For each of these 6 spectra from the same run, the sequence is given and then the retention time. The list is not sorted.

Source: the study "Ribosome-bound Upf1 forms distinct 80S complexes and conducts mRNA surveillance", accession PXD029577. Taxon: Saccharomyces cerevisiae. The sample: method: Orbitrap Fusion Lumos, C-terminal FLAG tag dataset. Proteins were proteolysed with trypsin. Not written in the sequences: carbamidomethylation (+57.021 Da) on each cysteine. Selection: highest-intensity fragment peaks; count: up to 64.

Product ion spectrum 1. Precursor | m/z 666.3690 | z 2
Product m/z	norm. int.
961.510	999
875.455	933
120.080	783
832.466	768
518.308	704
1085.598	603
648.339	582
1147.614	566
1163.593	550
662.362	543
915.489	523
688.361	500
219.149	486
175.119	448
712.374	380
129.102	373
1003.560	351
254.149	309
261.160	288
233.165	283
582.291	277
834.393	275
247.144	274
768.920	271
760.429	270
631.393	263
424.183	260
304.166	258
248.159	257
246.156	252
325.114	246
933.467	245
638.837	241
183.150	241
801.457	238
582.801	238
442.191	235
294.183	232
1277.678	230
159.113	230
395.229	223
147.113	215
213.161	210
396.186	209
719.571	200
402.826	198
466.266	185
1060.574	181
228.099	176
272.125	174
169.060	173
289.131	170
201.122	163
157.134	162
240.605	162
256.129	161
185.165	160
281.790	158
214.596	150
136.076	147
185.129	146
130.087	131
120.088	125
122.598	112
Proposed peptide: IASVEGITSLWR (confidence 0.99)
Ions assigned: 157.134 [a2+]; 175.119 [y1+]; 185.129 [b2+]; 254.149 [b3-H2O+]; 662.362 [y5+]; 832.466 [y7+]; 961.510 [y8+]; 1060.574 [y9+]; 1147.614 [y10+]
Elution time: 48.5 minutes

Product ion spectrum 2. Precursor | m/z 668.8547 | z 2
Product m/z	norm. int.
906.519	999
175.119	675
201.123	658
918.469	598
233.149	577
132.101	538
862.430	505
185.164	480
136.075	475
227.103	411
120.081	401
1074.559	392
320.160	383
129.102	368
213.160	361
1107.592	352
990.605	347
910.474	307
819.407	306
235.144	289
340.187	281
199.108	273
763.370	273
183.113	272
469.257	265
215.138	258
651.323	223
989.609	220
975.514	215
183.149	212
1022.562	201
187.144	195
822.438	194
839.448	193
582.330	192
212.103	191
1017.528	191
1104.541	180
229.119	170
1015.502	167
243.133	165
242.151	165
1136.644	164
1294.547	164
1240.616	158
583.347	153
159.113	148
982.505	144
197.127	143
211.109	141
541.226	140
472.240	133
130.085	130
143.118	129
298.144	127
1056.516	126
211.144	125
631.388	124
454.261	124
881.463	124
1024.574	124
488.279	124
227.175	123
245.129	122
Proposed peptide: VYGVVEMALAER (confidence 0.90)
Ions assigned: 136.075 [immonium Y]; 175.119 [y1+]; 235.144 [a2+]; 245.129 [b2-H2O+]; 320.160 [b3+]; 488.279 [y4+]; 819.407 [y7+]; 918.469 [y8+]; 1017.528 [y9+]; 1074.559 [y10+]
Elution time: 44.6 minutes

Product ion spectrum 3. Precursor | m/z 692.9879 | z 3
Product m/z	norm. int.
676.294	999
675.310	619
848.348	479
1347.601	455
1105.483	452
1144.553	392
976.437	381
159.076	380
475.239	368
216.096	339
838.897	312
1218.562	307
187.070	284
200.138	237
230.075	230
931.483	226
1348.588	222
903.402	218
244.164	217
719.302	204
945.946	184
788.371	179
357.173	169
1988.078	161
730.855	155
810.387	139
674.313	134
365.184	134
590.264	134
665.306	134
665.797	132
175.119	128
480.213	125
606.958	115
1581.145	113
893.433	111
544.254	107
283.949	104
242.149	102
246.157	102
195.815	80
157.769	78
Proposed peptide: GESQTNIEIEKEEDWNR (confidence 0.99)
Ions assigned: 159.076 [a2+]; 175.119 [y1+]; 187.070 [b2+]; 216.096 [int SQ]; 357.173 [int NIE]; 475.239 [y3+]; 480.213 [y7-NH3++]; 544.254 [y8-H2O++]; 590.264 [y4+]; 665.306 [y10-H2O++]; 665.797 [y10-NH3++]; 674.313 [y10++]; 719.302 [y5+]; 730.855 [y11++]; 848.348 [y6+]; 893.433 [y14-H2O++]; 945.946 [y15++]; 976.437 [y7+]; 1105.483 [y8+]; 1218.562 [y9+]; 1347.601 [y10+]
Elution time: 29.3 minutes

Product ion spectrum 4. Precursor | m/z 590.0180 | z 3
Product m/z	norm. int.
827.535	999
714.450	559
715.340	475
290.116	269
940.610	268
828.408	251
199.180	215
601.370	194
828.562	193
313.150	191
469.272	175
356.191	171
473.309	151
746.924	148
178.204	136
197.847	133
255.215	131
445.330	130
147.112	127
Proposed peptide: AAM[Oxidation]LPTNIILLQNLVK (confidence 0.99)
Ions assigned: 147.112 [y1+]; 290.116 [b3+]; 313.150 [int PTN]; 356.191 [int LQN]; 473.309 [y4+]; 601.370 [y5+]; 714.450 [y6+]; 715.340 [b7+]; 827.535 [y7+]; 940.610 [y8+]
Elution time: 55.6 minutes

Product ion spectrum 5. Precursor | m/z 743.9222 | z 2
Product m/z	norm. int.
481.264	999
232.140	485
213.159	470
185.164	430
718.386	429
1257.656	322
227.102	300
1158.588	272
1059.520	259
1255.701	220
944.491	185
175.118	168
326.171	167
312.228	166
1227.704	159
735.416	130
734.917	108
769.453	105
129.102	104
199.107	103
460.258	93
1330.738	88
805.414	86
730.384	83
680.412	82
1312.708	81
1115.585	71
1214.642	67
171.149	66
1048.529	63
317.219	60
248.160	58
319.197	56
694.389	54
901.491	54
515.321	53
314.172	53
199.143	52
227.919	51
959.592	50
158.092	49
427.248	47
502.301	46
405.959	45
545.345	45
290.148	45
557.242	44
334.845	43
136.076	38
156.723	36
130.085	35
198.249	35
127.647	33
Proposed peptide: VIVVDSRPLFEGR (confidence 0.99)
Ions assigned: 158.092 [y1-NH3+]; 171.149 [int VV-CO]; 175.118 [y1+]; 185.164 [a2+]; 199.143 [int VV]; 213.159 [b2+]; 232.140 [y2+]; 312.228 [b3+]; 314.172 [int VVD]; 481.264 [y8++]; 694.389 [y12++]; 718.386 [y6+]; 734.917 [parent-H2O++]; 735.416 [parent-NH3++]; 769.453 [b7+]; 944.491 [y8-NH3+]; 1059.520 [y9-NH3+]; 1158.588 [y10-NH3+]; 1227.704 [a11+]; 1255.701 [b11+]; 1257.656 [y11-NH3+]; 1312.708 [b12+]
Elution time: 36.4 minutes

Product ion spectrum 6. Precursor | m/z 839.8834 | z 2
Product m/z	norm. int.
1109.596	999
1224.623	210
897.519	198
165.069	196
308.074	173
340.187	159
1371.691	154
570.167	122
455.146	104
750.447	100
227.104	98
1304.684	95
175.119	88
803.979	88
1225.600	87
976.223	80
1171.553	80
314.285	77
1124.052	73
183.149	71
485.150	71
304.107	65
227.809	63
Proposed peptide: M[Oxidation]CFDPDFISYVLR (confidence 0.99)
Ions assigned: 175.119 [y1+]; 308.074 [b2+]; 455.146 [b3+]; 570.167 [b4+]; 750.447 [y6+]; 897.519 [y7+]; 1109.596 [y9+]; 1224.623 [y10+]; 1371.691 [y11+]
Elution time: 56.0 minutes